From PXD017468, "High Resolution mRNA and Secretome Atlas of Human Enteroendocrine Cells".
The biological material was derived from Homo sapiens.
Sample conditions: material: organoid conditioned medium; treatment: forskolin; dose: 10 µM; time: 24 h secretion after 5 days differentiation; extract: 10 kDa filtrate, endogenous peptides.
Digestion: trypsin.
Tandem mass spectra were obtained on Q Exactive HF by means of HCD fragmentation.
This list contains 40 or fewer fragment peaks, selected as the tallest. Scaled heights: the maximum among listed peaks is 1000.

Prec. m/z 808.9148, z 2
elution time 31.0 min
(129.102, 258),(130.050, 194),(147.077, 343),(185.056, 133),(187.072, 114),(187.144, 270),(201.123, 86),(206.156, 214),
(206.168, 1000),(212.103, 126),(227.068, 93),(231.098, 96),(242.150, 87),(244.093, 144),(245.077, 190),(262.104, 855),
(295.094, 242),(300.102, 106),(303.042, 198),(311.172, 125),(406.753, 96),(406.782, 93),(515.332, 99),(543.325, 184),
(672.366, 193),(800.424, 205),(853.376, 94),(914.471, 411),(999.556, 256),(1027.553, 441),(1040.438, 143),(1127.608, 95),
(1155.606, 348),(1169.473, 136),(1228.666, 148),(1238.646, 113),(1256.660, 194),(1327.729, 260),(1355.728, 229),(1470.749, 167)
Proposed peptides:
1) SRSVIEQGGIQTVDQ [99%]
Formula: C66H113N21O26; Error: -0.9 ppm; Cleavages seen: 9 of 14; Termini: one end was not made by the enzyme; Order not fixed by the main ion series: S1-I5
What each peak is: y1-17 130.050, y1 147.077, internal-TV 201.123, internal-IQ 242.150, y2-18 244.093, y2-17 245.077, y2 262.104, a5 515.332, b5 543.325, b6 672.366, b7 800.424, b9 914.471, a10 999.556, b10 1027.553, b11 1155.606, a12 1228.666, b12-18 1238.646, b12 1256.660, a13 1327.729, b13 1355.728, b14 1470.749